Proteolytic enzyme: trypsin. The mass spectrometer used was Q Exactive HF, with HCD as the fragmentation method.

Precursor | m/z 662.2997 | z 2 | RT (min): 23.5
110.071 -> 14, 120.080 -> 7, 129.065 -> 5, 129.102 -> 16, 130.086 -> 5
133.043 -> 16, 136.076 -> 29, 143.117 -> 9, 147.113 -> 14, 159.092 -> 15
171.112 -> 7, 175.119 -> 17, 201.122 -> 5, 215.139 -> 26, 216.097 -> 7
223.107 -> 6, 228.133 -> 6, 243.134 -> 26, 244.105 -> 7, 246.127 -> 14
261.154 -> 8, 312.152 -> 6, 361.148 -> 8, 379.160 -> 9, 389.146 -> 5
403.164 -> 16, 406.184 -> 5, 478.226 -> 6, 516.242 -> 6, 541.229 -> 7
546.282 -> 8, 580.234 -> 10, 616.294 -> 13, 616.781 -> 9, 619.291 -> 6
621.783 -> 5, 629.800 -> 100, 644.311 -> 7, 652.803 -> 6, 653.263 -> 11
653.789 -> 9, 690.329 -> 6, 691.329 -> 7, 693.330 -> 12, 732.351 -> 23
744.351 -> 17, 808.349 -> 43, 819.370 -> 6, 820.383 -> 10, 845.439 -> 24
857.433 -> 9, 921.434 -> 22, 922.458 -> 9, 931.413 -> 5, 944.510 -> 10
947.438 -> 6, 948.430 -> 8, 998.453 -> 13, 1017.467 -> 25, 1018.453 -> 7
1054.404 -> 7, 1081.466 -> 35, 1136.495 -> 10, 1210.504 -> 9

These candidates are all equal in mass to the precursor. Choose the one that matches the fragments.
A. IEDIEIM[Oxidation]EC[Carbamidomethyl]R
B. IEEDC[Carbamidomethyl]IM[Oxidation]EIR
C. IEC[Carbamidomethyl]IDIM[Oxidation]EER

IEC[Carbamidomethyl]IDIM[Oxidation]EER, choice C. Matching the b and y ions to the spectrum gives 5 for A, 5 for B and 12 for C.

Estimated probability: 99%
Peaks accounted for:
808.349  y6
1081.466  y8
243.134  b2
215.139  a2
1017.467  y8-CH4SO
921.434  y7
744.351  b6
175.119  y1
133.043  immonium C(cam)
403.164  b3
693.330  y5
580.234  y4
857.433  y7-CH4SO
1210.504  y9
653.789  p-NH3^2
541.229  y8^2
516.242  b4
389.146  internal C[Carbamidomethyl]ID